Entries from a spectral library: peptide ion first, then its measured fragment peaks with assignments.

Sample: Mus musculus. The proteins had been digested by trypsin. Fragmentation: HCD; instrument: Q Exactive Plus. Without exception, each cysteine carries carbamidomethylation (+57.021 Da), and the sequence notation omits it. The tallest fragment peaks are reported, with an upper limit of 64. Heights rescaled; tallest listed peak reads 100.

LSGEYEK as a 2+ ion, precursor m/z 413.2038
(60.045 2) [imm S],
(66.241 1),
(70.066 44),
(72.081 6),
(74.061 2),
(84.045 4) [imm E-H2O],
(84.081 14) [imm K-NH3],
(86.097 100) [imm L/I],
(101.071 2),
(101.108 2) [imm K],
(102.055 3) [imm E],
(110.071 7),
(120.081 8),
(125.107 3),
(126.055 1),
(129.102 17) [y1-H2O],
(130.086 6) [y1-NH3],
(136.076 13) [imm Y],
(143.118 2),
(145.061 2) [internal-SG],
(147.113 12) [y1],
(155.118 3),
(171.113 2),
(173.128 16) [a2],
(175.119 3),
(187.071 3) [internal-GE],
(199.107 2),
(201.123 8) [b2],
(212.102 2),
(223.107 1),
(226.155 5),
(234.145 4),
(240.097 1),
(240.134 4) [b3-H2O],
(244.165 12),
(258.144 8) [b3],
(265.117 2) [internal-EY-CO],
(274.103 7) [internal-SGE],
(276.155 7) [y2],
(278.148 2),
(293.113 6) [internal-EY],
(350.134 3) [internal-GEY],
(355.197 3),
(363.201 2),
(364.202 9),
(399.228 5),
(403.688 1),
(415.182 2),
(420.208 3),
(437.166 3) [internal-SGEY],
(439.218 11) [y3],
(484.240 5),
(502.250 2),
(553.298 2),
(555.289 3),
(566.207 1),
(567.280 1),
(568.262 2) [y4],
(581.292 6),
(625.282 13) [y5],
(630.344 2),
(694.302 2) [y6-H2O],
(712.314 24) [y6],
(727.398 8)
Confidence in the match: 95%

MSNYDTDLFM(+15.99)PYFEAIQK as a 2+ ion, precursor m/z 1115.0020
(175.119 13),
(195.088 10),
(197.128 8),
(201.123 4),
(215.138 13),
(225.123 4),
(243.134 11),
(250.118 4),
(257.160 4) [y2-H2O],
(258.145 12) [y2-NH3],
(272.172 4),
(275.172 12) [y2],
(312.155 4),
(315.112 8) [b3-H2O],
(333.122 12) [b3],
(354.166 10),
(372.176 17),
(373.218 6),
(373.257 18),
(459.292 18) [y4],
(468.194 7),
(471.244 10),
(501.180 4),
(502.259 4),
(537.235 10) [internal-PYFE],
(554.282 14),
(572.219 6),
(588.335 12) [y5],
(608.268 16) [internal-PYFEA],
(631.304 7),
(643.341 4),
(721.355 10) [internal-PYFEAI],
(735.401 10) [y6],
(744.386 7),
(787.471 29),
(845.343 4),
(980.499 7),
(995.520 57) [y8],
(1078.562 18) [y9-CH4SO],
(1142.543 15) [y9],
(1154.646 61),
(1155.644 100),
(1225.624 15) [y10-CH4SO],
(1267.733 4),
(1268.730 17),
(1289.616 18) [y10],
(1290.640 10),
(1299.706 11),
(1338.709 4) [y11-CH4SO],
(1354.766 14),
(1355.766 23),
(1402.720 7) [y11],
(1466.784 4),
(1483.820 17),
(1484.806 13),
(1499.815 7),
(1517.743 4) [y12],
(1583.847 4),
(1584.862 26),
(1655.908 12),
(1670.809 8),
(1733.844 8),
(1756.947 17),
(1758.941 4)
Confidence in the match: 99%